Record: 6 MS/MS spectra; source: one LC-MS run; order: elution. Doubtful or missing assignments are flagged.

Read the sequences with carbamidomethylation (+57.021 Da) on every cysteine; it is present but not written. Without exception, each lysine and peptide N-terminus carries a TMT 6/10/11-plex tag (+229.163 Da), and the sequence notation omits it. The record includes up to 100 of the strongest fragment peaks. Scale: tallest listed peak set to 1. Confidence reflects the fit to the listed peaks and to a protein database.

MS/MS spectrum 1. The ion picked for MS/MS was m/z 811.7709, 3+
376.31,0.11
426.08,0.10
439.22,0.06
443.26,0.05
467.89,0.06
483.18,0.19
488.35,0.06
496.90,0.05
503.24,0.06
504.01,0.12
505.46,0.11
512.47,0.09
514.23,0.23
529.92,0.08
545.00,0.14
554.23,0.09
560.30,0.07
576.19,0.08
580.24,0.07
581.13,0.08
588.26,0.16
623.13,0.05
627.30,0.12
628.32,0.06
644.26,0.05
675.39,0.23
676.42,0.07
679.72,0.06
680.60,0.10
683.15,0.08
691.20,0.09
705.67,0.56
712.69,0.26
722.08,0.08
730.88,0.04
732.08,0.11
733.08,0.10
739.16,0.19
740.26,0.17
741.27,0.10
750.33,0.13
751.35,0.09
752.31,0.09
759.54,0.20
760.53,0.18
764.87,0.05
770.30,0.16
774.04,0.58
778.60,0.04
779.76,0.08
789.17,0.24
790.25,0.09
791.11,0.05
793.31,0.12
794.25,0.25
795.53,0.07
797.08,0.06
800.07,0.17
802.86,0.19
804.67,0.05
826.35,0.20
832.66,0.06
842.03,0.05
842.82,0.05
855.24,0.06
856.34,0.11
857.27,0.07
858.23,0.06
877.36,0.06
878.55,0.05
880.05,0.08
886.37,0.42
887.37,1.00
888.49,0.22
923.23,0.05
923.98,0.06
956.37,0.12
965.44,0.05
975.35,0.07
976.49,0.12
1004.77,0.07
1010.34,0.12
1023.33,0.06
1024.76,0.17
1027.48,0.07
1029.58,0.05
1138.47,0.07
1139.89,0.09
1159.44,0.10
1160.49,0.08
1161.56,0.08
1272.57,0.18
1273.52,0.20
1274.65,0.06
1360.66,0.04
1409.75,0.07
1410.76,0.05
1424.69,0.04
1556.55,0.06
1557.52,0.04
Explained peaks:
  376.31 y1
  505.46 y2
  576.19 y3
  675.39 y4
  887.37 y6
  1024.76 y7
  794.25 y13^2
  923.98 y15^2
  750.33 b4
  975.35 b7
  1159.44 b9
  580.24 b9^2
  1272.57 b10
  1409.75 b11
  705.67 b11^2
  774.04 b12^2
  880.05 b14^2
  1029.58 b17^2
  886.37 b6-H2O
  676.42 y4+i
  888.49 y6+i
  1160.49 b9+i
  1410.76 b11+i
Candidates:
- DQNYPGAIAIHHPN(deam)VAEK [0.90]
Chemical formula: C103[13C]8H171N27[15N]2O32 | Protein match: Protease 1 (P15636)

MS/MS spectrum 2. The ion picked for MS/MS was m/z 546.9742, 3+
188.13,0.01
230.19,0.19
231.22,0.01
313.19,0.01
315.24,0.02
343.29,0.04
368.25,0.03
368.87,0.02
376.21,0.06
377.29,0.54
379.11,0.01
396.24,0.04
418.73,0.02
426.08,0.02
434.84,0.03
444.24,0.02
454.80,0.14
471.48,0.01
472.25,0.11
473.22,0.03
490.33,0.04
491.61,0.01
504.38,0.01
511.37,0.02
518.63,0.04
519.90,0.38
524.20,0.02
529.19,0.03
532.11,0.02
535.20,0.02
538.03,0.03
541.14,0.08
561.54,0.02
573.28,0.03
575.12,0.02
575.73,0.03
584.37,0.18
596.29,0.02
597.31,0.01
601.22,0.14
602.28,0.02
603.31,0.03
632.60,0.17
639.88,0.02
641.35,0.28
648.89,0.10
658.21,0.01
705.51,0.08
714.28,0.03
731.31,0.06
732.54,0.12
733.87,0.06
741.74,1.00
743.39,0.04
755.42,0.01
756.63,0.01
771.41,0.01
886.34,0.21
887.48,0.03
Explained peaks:
  376.21 y1
  490.33 y2
  603.31 y3
  731.31 y4
  434.84 y5^2
  519.90 y7^2
  584.37 y8^2
  648.89 y9^2
  343.29 b1
  472.25 b2
  601.22 b3
  454.80 b6^2
  632.60 b9^2
  377.29 b5-H2O^2
  315.24 a1
  573.28 a3
  602.28 b3+i
Candidates:
- IEEGLDQINK + a sodium ion in place of a proton (+21.982 Da) (site open) [0.90]
Protein match: Synaptosomal-associated protein 23 (SNAP23, O00161)

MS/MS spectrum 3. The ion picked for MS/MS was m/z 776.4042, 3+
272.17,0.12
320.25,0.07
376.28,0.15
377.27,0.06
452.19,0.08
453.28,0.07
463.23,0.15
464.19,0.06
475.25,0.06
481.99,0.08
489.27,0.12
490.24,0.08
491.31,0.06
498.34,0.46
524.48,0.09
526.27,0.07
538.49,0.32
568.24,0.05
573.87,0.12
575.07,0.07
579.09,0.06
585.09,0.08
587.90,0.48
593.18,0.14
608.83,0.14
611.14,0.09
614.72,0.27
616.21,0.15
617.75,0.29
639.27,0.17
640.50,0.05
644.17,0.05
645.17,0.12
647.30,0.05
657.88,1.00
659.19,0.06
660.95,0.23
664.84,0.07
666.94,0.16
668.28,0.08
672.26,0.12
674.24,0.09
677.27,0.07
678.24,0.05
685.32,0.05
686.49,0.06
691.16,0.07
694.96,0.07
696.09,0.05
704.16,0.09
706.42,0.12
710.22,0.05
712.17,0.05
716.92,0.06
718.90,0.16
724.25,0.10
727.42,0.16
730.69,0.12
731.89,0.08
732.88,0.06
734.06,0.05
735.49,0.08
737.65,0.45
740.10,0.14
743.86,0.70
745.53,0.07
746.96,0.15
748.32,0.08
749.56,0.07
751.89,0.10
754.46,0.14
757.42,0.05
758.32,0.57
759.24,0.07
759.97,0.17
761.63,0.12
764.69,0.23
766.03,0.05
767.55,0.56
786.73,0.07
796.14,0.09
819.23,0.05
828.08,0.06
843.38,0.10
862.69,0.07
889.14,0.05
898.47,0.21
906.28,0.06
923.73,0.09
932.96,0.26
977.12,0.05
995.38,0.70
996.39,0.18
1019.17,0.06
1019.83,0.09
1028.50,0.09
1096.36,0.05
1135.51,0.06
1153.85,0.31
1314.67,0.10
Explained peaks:
  272.17 y2
  672.26 y6
  898.47 y8
  995.38 y9
  498.34 y9^2
  1153.85 y11
  712.17 y14^2
  796.14 y16^2
  737.65 b4
  481.99 b7^2
  538.49 b8^2
  587.90 b9^2
  320.25 b4-H3PO4^2
  657.88 b11-H2O^2
  1019.83 b18-H2O^2
  1028.50 b19-H3PO4^2 or b18^2
  743.86 precursor-H3PO4^3
  996.39 y9+i
Candidates:
- RAS(ph)LPAGLVGTPPESPSEPR [0.65]

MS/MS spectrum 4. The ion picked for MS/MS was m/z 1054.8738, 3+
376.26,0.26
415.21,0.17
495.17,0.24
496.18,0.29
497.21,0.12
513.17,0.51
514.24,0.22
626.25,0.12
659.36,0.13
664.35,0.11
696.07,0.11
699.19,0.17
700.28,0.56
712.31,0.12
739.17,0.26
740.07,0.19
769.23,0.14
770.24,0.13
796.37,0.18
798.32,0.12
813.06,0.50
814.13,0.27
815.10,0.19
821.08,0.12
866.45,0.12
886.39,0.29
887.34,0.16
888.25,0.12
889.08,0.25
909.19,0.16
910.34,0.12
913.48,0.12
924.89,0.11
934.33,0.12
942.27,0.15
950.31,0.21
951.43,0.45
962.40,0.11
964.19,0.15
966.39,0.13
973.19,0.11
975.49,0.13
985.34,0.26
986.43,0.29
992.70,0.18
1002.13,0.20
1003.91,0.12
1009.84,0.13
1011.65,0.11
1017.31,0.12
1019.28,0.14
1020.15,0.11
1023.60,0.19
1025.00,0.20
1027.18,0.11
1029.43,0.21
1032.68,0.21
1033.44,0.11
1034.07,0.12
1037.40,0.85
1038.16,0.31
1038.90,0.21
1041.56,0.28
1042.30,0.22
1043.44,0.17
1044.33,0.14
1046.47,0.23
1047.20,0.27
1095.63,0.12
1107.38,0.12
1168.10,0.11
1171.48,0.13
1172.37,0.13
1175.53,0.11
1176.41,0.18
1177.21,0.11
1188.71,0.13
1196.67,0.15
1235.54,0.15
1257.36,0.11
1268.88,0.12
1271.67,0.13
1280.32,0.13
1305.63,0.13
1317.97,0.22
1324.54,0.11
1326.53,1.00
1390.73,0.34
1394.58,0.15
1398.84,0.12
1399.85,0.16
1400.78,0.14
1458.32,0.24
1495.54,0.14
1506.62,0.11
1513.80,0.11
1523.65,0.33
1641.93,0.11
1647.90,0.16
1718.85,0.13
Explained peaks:
  513.17 y4
  699.19 y6
  813.06 y7
  950.31 y8
  1268.88 y22^2
  1326.53 y23^2
  415.21 b2
  626.25 b4
  739.17 b5
  886.39 b6
  985.34 b7
  1042.30 b8
  1171.48 b9
  821.08 b13^2
  1175.53 b19^2
  495.17 y4-H2O or b3-NH3
  514.24 y4+i
  814.13 y7+i
  887.34 b6+i
  1043.44 b8+i
Candidates:
- ANPNIFVGENILEESENLHNADQPLR [0.99]
Chemical formula: C134[13C]4H217N38[15N]O46

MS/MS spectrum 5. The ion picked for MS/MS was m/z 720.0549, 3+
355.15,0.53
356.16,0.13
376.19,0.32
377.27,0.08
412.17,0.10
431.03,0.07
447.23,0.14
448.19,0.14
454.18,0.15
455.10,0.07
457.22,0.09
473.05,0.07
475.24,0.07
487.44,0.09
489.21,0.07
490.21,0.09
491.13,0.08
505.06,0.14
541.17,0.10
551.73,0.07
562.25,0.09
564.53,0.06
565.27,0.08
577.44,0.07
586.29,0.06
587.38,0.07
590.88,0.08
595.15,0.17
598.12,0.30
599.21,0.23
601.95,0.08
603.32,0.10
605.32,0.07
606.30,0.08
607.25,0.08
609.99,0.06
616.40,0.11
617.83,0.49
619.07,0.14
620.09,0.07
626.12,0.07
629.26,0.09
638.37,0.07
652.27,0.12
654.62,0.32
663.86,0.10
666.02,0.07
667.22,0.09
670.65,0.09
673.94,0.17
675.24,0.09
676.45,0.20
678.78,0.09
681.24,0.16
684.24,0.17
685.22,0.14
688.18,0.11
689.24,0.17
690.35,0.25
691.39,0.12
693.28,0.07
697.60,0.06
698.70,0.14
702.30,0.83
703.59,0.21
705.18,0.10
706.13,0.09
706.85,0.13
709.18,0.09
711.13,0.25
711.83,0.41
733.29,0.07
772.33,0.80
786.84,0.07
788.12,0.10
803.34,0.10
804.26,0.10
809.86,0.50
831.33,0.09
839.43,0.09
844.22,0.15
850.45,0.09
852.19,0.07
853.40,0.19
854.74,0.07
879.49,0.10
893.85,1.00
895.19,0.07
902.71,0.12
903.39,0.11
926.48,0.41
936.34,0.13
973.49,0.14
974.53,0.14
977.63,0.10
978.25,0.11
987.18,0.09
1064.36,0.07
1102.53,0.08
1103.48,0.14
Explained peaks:
  355.15 y4
  454.18 y5
  541.17 y6
  598.12 y7
  690.35 b4
  803.34 b5
  973.49 b7
  1102.53 b8
  616.40 b9^2
  809.86 b13^2
  902.71 b15^2
  693.28 y8-H2O
  356.16 y4+i
  691.39 b4+i
Candidates:
- FVDVLGLEEESLGSVPAPA [0.90]
Chemical formula: C95[13C]4H157N20[15N]O32 | Protein match: Ubiquitin carboxyl-terminal hydrolase isozyme L1 (UCHL1, P09936)

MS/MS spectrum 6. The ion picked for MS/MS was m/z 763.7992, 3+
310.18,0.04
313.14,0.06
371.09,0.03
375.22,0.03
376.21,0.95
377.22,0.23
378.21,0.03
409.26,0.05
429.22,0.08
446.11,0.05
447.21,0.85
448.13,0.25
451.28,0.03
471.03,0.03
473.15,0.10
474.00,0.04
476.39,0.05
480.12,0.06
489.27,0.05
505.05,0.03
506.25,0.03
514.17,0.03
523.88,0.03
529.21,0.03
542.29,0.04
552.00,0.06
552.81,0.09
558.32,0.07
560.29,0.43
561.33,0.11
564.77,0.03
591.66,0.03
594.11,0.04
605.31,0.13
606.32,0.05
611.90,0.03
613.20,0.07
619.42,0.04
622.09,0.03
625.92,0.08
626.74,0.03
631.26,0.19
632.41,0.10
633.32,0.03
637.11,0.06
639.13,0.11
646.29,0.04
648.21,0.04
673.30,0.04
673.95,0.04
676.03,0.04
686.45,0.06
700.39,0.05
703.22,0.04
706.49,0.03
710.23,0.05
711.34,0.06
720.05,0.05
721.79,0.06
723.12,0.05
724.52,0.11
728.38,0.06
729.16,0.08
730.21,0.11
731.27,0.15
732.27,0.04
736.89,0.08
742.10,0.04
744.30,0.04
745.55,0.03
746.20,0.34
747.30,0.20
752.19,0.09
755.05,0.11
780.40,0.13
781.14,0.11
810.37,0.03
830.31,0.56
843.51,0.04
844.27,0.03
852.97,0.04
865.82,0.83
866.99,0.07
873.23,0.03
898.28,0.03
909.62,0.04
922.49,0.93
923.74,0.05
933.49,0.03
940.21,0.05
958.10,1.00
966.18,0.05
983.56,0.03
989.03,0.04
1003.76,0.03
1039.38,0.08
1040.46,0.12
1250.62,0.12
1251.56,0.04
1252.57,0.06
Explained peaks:
  376.21 y1
  447.21 y2
  560.29 y3
  631.26 y4
  843.51 y6
  605.31 b3
  933.49 b6
  552.81 b8^2
  1250.62 b9
  625.92 b9^2
  780.40 b12^2
  830.31 b13^2
  865.82 b14^2
  922.49 b15^2
  429.22 y2-H2O
  542.29 y3-H2O
  377.22 y1+i
  448.13 y2+i
  561.33 y3+i
  606.32 b3+i
  632.41 y4+i
  1251.56 b9+i
Candidates:
- YLVPACIGFPVLVALAK [0.99]
Chemical formula: C105[13C]8H183N21[15N]2O24S | Protein match: Signal peptide peptidase (HM13, Q8TCT9)

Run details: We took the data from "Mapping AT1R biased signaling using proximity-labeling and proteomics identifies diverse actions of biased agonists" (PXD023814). This sample is of Homo sapiens origin. Experimental condition: material: cells (streptavidin-enriched proximity-labeled proteins); genotype: doxycycline-inducible AT1R-APEX overexpression; extract: biotin-streptavidin enrichment; method: TMT multiplexed labeling, Orbitrap. Protease for the digest: trypsin. MS/MS fragmentation: CID. Expect fragment mass errors of up to 0.5 m/z.